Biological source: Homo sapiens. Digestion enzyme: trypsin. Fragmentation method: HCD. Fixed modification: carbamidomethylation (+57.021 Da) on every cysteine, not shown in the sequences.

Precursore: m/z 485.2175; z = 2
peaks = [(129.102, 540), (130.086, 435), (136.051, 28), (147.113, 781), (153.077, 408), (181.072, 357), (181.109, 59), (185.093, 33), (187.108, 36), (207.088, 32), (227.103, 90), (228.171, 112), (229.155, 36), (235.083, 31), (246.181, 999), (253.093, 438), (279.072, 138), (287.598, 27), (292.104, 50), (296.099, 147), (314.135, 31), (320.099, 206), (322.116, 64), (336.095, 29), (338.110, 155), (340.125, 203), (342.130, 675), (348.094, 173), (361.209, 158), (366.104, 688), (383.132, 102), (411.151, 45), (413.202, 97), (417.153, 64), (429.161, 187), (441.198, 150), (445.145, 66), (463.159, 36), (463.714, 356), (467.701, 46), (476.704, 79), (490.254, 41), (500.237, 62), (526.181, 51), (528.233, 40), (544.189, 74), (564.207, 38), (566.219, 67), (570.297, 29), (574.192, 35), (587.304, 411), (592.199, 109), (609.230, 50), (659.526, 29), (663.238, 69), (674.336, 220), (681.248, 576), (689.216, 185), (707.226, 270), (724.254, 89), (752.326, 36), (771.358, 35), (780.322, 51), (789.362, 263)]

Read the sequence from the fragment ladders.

Precursor m/z = 485.2175, charge = 2+, neutral mass = 968.420 Da.

Reading the y ions from the C-terminus, with water plus a proton (19.018) as the start:
y1 147.113: +128.095 = K
y2 246.181: +99.068 = V
y3 361.209: +115.028 = D
y4 490.254: +129.045 = E
y5 587.304: +97.050 = P
y6 674.336: +87.032 = S
y7 789.362: +115.026 = D
From the final y ion to the whole peptide (MH+): 180.07 = H with the terminal +43.01

With a proton (1.007) as the starting point, the b ladder from the N-terminus reads:
b1 181.072: +180.065 = H with the terminal +43.01
b2 296.099: +115.027 = D
b3 383.132: +87.033 = S
b5 609.230: +226.098 = a gap that may be E + P (this step gives no order)
b6 724.254: +115.024 = D
Gap between the last b ion and the whole peptide (MH+, less water): 227.16 = a gap that may be K + V (this step gives no order)

The assignment is (+43.01)-HDSPEDVK, and calculation gives its mass as 968.420 Da.

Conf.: firm
Annotation:
y1: 147.11
y2: 246.18
y3: 361.21
y4: 490.25
y5: 587.30
y6: 674.34
y7: 789.36
b1: 181.07
b2: 296.10
b3: 383.13
b5: 609.23
b6: 724.25
y1-H2O: 129.10
y1-NH3: 130.09
y2-H2O: 228.17
y2-NH3: 229.16
y7-H2O: 771.36
a1: 153.08
precursor-NH3 2+: 476.70
internal-SP: 185.09
internal-PE: 227.10
internal-SPE: 314.14
internal-PED: 342.13
internal-DSPE: 429.16
internal-PEDV: 441.20